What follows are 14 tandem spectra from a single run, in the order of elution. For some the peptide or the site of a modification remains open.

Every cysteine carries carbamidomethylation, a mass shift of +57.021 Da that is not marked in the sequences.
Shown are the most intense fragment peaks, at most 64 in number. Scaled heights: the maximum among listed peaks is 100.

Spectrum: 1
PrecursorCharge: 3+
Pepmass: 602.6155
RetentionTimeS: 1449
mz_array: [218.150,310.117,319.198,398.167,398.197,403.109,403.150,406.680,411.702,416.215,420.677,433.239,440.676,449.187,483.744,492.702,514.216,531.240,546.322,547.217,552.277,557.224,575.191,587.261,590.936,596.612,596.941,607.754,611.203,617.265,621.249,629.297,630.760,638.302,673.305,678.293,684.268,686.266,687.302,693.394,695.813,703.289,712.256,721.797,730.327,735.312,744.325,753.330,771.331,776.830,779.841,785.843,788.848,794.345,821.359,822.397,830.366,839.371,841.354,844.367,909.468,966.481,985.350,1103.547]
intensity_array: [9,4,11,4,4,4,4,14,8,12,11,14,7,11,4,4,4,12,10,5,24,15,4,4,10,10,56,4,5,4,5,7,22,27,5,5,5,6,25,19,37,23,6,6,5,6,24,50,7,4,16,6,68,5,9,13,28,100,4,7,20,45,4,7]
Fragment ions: 218.150 [y2]; 319.198 [y3]; 433.239 [y4]; 546.322 [y5]; 693.394 [y6]; 909.468 [y8]; 966.481 [y9]; 483.744 [y9^2]; 1103.547 [y10]; 552.277 [y10^2]; 638.302 [y12^2]; 695.813 [y13^2]; 753.330 [y14^2]; 788.848 [y15^2]; 839.371 [y16^2]; 416.215 [b4]; 531.240 [b5]; 703.289 [b7]; 420.677 [b8^2]; 449.187 [b9^2]; 492.702 [b10^2]; 557.224 [b11^2]; 630.760 [b12^2]; 687.302 [b13^2]; 744.325 [b14^2]; 830.366 [b16^2]; 629.297 [y12-18^2]; 779.841 [y15-18^2]; 514.216 [b5-17]; 686.266 [b7-17]; 440.676 [b9-17^2]; 678.293 [b13-18^2]; 735.312 [b14-18^2]; 785.843 [b15-18^2]; 821.359 [b16-18^2]; 596.612 [precursor-18^3]; 596.941 [precursor-17^3]; 310.117 [int. GDH]; 403.109 [int. N(deam)DGD]
Candidates:
- KTAN(deam)DGDHGSEFLNTAK (very high)
Bond coverage: 15 of 16; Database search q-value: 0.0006; Residues whose order the peaks leave open: G6-D7

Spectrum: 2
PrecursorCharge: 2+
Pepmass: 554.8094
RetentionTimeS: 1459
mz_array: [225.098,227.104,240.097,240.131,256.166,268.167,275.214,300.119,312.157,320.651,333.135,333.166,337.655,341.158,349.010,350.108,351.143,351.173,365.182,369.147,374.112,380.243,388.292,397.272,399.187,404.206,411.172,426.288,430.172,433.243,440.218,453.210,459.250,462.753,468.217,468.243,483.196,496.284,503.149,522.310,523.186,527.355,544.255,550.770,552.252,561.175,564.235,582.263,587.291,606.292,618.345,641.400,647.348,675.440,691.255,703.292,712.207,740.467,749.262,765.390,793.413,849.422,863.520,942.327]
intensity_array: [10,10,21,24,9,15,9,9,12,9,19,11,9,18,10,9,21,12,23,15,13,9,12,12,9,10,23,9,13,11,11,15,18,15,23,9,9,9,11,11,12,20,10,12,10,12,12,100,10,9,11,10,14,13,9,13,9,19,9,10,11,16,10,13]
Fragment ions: 527.355 [y5]; 641.400 [y6]; 740.467 [y7]; 468.217 [b5]; 582.263 [b6]; 849.422 [b9]; 351.143 [b4-18]; 268.167 [int. PLG]
Candidates:
- SGSHVNPLGIK (moderate)

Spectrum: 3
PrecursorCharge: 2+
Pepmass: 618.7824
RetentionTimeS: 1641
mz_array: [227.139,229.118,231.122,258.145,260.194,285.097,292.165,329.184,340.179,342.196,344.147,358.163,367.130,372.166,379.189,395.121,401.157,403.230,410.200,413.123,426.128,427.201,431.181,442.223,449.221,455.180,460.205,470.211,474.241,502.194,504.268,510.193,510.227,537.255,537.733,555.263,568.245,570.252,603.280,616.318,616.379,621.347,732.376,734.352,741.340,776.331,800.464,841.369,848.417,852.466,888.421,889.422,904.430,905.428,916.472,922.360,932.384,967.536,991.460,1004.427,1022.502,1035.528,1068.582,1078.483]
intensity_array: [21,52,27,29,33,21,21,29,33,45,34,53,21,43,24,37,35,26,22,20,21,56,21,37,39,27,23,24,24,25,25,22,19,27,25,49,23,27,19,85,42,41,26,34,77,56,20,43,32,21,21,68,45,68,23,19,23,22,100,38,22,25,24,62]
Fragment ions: 260.194 [y2]; 504.268 [y4]; 732.376 [y6]; 904.430 [y8]; 991.460 [y9]; 1078.483 [y10]
Candidates:
- SASSGDDLN(deam)EIK (high)
Bond coverage: 6 of 11; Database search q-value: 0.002; Residues whose order the peaks leave open: S1-A2, G5-D6, D7-L8, N9-E10, I11-K12

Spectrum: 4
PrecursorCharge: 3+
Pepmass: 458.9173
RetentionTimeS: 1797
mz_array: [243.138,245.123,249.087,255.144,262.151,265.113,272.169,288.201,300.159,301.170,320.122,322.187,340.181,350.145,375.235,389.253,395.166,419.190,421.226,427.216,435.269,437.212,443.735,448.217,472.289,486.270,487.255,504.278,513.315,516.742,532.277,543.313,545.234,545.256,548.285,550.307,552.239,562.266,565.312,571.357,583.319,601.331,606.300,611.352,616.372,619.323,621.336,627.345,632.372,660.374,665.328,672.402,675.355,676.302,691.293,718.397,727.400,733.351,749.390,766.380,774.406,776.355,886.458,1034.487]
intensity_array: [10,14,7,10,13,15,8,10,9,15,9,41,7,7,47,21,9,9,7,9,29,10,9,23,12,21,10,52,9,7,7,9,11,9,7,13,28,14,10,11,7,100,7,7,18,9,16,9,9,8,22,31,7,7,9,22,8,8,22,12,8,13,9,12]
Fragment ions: 262.151 [y2]; 375.235 [y3]; 504.278 [y4]; 601.331 [y5]; 301.170 [y5^2]; 1034.487 [y9]; 660.374 [b6]; 245.123 [y2-17]; 486.270 [y4-18]; 487.255 [y4-17]; 583.319 [y5-18]; 320.122 [int. N(deam)GF]; 427.216 [int. PEIS]; 448.217 [int. KN(deam)GF]
Candidates:
- VLKN(deam)GFNPEISR (high)
Bond coverage: 6 of 11; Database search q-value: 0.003; Residues whose order the peaks leave open: V1-K3, N4-F6, S11-R12

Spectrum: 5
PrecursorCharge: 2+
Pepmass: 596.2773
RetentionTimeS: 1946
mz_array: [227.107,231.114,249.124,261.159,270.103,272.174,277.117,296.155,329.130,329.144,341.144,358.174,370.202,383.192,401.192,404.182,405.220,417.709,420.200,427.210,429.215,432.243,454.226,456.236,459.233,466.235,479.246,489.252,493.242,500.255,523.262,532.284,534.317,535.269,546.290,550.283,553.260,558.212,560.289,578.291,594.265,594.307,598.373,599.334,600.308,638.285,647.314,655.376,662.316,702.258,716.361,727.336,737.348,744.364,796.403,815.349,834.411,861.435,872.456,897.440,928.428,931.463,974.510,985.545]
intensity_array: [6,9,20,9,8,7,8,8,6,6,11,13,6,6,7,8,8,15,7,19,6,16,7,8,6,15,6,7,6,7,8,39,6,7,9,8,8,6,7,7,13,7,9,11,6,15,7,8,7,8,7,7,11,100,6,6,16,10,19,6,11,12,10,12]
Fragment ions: 523.262 [y4]; 638.285 [y5]; 834.411 [y7]; 417.709 [y7^2]; 931.463 [y8]; 466.235 [y8^2]
Candidates:
- MEPPVN(deam)SFNR (moderate)

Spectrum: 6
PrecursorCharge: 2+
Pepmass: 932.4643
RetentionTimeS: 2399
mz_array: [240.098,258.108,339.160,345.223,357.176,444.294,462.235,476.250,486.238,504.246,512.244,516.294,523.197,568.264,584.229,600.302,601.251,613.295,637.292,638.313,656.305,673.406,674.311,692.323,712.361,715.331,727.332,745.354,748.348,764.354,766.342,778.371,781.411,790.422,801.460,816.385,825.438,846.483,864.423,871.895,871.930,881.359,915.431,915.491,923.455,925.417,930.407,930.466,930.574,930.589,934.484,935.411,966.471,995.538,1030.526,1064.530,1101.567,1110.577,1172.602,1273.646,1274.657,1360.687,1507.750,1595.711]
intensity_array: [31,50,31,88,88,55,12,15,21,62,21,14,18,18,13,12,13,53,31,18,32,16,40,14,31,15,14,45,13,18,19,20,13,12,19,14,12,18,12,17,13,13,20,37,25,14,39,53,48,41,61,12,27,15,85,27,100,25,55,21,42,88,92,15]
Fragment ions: 345.223 [y3]; 444.294 [y4]; 673.406 [y6]; 801.460 [y7]; 915.491 [y8]; 1030.526 [y9]; 1101.567 [y10]; 1172.602 [y11]; 1273.646 [y12]; 1360.687 [y13]; 1507.750 [y14]; 258.108 [b2]; 357.176 [b3]; 504.246 [b4]; 692.323 [b6]; 240.098 [b2-18]; 339.160 [b3-18]; 486.238 [b4-18]; 674.311 [b6-18]; 745.354 [b7-18]; 816.385 [b8-18]; 476.250 [a4]; 923.455 [precursor-18^2]; 462.235 [int. QVFS]
Candidates:
- (ac)-SQVFSTAADNQTQVGIR (high)
Bond coverage: 12 of 16; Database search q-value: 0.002; Residues whose order the peaks leave open: S1-Q2, T12-Q13, G15-R17

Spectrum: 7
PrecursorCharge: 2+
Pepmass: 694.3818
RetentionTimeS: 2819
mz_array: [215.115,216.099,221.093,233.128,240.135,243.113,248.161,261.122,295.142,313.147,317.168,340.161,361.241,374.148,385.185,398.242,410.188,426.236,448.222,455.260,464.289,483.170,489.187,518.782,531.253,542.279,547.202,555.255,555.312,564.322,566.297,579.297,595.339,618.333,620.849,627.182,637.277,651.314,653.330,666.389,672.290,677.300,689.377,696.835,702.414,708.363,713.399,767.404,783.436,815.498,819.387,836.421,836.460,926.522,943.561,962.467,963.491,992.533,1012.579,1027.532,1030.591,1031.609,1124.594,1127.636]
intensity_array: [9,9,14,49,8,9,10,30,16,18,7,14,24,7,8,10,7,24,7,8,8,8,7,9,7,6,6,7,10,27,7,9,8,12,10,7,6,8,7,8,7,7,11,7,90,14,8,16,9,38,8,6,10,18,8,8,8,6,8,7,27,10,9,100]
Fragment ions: 248.161 [y2]; 361.241 [y3]; 702.414 [y7]; 815.498 [y8]; 943.561 [y9]; 1030.591 [y10]; 1127.636 [y11]; 564.322 [y11^2]; 261.122 [b2]; 1027.532 [b10]; 926.522 [y9-17]; 1012.579 [y10-18]; 555.312 [y11-18^2]; 243.113 [b2-18]; 340.161 [b3-18]; 555.255 [b5-18]; 233.128 [a2]; 216.099 [int. SQ]; 398.242 [int. ANVL]; 426.236 [int. PSQI]
Candidates:
- (+26)-FSPSQIGANVLTK (moderate)

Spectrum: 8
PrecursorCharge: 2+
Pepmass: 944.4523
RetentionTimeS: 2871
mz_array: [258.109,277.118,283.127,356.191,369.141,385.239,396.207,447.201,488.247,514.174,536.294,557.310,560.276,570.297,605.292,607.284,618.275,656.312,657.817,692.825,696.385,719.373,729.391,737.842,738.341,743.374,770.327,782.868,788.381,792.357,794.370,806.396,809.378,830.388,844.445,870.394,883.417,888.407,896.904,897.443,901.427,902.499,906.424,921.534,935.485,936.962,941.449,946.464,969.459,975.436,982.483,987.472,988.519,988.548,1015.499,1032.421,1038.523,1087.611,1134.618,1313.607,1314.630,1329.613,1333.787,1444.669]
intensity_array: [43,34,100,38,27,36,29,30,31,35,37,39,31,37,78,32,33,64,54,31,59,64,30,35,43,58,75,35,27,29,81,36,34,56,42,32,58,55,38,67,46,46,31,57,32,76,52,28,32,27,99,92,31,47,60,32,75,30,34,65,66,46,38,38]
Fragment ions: 283.127 [y2]; 396.207 [y3]; 888.407 [y8]; 987.472 [y9]; 258.109 [b2]; 901.427 [b8]; 1329.613 [b13]; 870.394 [y8-18]; 969.459 [y9-18]; 369.141 [b3-18]; 770.327 [b7-18]; 883.417 [b8-18]; 982.483 [b9-18]
Candidates:
- EQEISNSIVGGNTYITY (high)
Bond coverage: 6 of 16; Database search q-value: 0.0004; Residues whose order the peaks leave open: E1-Q2, E3-I8, G10-T13, T16-Y17

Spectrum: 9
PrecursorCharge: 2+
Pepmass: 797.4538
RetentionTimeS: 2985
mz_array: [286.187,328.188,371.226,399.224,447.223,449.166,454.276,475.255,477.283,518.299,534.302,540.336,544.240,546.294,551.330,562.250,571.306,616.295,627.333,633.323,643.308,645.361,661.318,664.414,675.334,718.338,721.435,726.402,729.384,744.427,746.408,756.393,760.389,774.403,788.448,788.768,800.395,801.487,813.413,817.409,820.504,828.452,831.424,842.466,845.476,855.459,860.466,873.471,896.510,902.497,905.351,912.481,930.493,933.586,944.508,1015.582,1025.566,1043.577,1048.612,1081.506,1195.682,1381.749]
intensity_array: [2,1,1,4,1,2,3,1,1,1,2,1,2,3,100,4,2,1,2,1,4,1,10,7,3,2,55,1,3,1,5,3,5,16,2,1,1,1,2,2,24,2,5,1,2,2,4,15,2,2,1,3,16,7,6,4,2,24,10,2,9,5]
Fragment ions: 286.187 [y2]; 454.276 [y4]; 551.330 [y5]; 664.414 [y6]; 721.435 [y7]; 820.504 [y8]; 933.586 [y9]; 1048.612 [y10]; 1195.682 [y11]; 1381.749 [y13]; 399.224 [b4]; 546.294 [b5]; 661.318 [b6]; 774.403 [b7]; 873.471 [b8]; 930.493 [b9]; 1043.577 [b10]; 534.302 [y5-17]; 643.308 [b6-18]; 756.393 [b7-18]; 855.459 [b8-18]; 912.481 [b9-18]; 1025.566 [b10-18]; 371.226 [a4]; 518.299 [a5]; 633.323 [a6]; 746.408 [a7]; 845.476 [a8]; 902.497 [a9]; 1015.582 [a10]; 788.448 [precursor-18^2]; 328.188 [int. DLV]; 447.223 [int. LGEF]; 449.166 [int. GEFD]; 475.255 [int. FDLV]
Candidates:
- VLGEFDLVGIPPAPR(me) (high)
Bond coverage: 10 of 14; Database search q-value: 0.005; Residues whose order the peaks leave open: V1-L2, G3-E4, P12-A13, P14-R15

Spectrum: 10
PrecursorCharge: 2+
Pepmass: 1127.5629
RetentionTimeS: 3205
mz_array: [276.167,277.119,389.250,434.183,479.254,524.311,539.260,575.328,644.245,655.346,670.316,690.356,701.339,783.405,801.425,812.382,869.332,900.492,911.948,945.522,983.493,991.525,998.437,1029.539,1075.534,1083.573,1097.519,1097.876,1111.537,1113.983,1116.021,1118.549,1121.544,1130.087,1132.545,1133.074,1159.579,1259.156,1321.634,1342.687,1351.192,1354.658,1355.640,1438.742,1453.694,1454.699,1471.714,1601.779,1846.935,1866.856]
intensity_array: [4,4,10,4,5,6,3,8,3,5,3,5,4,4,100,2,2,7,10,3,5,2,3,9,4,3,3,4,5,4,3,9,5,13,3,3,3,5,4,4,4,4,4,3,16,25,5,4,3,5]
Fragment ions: 276.167 [y2]; 389.250 [y3]; 575.328 [y4]; 801.425 [y6]; 900.492 [y7]; 1029.539 [y8]; 1342.687 [y11]; 1471.714 [y12]; 524.311 [b5]; 655.346 [b6]; 783.405 [b7]; 983.493 [b9]; 1097.519 [b10]; 1453.694 [b13]; 1454.699 [y12-17]; 1118.549 [precursor-18^2]
Candidates:
- PLAELMQEANQEVPEWLTR (very high)
Bond coverage: 12 of 18; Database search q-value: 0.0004; Residues whose order the peaks leave open: P1-L5, P14-E15, T18-R19

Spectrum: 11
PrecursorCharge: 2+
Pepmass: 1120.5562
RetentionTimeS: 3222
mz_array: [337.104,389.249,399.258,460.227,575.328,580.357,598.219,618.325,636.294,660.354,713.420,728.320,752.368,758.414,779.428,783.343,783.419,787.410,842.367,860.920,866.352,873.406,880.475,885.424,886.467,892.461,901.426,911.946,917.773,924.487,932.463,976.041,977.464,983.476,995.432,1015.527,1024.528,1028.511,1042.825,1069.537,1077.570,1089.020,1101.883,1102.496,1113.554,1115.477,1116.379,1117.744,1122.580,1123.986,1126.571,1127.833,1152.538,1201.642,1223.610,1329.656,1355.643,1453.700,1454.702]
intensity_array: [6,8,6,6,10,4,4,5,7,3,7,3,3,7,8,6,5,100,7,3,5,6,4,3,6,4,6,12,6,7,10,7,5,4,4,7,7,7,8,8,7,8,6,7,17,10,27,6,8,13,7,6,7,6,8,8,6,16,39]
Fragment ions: 389.249 [y3]; 575.328 [y4]; 787.410 [y6]; 886.467 [y7]; 1015.527 [y8]; 783.419 [b7]; 983.476 [b9]; 1453.700 [b13]; 1126.571 [y9-17]
Candidates:
- PLAELMQEANQEVPDWLTR (moderate)

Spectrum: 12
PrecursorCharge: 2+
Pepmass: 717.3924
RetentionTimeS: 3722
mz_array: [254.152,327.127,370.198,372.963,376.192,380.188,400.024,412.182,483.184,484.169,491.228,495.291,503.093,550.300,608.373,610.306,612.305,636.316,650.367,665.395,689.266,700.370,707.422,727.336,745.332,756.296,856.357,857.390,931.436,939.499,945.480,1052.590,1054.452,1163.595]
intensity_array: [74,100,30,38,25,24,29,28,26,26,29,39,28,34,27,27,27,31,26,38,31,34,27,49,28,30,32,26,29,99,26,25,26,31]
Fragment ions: 612.305 [y5]; 727.336 [y6]; 939.499 [y8]; 1052.590 [y9]; 254.152 [b2]; 495.291 [b4]; 608.373 [b5]; 1163.595 [y10-17]
Candidates:
- (+26)-VQQLLVDFFNGK (high)
Bond coverage: 6 of 11; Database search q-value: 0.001; Residues whose order the peaks leave open: V1-Q2, F8-K12

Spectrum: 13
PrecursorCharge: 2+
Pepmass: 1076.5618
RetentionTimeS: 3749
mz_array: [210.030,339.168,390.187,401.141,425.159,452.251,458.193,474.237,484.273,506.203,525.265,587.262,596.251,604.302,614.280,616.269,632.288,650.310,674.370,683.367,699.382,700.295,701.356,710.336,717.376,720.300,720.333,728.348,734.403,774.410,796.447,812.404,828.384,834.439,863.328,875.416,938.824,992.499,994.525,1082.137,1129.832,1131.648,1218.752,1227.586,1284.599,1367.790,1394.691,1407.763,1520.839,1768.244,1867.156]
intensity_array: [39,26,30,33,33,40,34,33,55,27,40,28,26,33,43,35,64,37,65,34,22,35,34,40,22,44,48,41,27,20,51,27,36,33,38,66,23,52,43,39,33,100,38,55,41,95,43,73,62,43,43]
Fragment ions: 452.251 [y4]; 1131.648 [y10]; 1407.763 [y12]; 1520.839 [y13]; 632.288 [b6]; 614.280 [b6-18]; 728.348 [b7-17]; 875.416 [b8-17]
Candidates:
- TTSDNLLFEPLNELLAYAK (low)

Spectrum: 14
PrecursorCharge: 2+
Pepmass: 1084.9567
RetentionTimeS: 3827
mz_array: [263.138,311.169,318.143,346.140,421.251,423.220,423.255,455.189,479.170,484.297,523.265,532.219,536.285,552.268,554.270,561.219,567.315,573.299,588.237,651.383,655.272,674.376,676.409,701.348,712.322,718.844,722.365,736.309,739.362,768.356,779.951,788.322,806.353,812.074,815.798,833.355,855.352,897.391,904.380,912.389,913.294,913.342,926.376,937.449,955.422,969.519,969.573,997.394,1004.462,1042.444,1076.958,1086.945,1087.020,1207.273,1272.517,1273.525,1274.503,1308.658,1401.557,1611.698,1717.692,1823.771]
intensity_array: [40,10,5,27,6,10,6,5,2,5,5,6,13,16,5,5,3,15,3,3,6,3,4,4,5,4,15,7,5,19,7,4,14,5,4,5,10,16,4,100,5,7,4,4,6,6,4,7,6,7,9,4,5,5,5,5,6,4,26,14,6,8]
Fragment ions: 421.251 [y3]; 536.285 [y4]; 722.365 [y5]; 1272.517 [y10]; 1401.557 [y11]; 1611.698 [y13]; 806.353 [y13^2]; 1823.771 [y15]; 912.389 [y15^2]; 346.140 [b3]; 655.272 [b6]; 768.356 [b7]; 897.391 [b8]; 855.352 [y14-17^2]; 318.143 [a3]; 552.268 [int. PDPIE]; 1273.525 [y10 isotope]
Candidates:
- (+26)-DGFPDPIEGMDSCWDVFR (low)

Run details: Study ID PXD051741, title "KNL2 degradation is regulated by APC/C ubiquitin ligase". The sample was obtained from Arabidopsis thaliana. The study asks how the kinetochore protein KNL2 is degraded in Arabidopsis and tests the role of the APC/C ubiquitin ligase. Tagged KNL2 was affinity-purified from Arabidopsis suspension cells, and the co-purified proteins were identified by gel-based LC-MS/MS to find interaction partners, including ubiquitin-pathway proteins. Experimental condition: extract: IgG bead affinity purification, in-gel tryptic digest. Cleavage enzyme: trypsin. Measurements were performed with maXis as the instrument.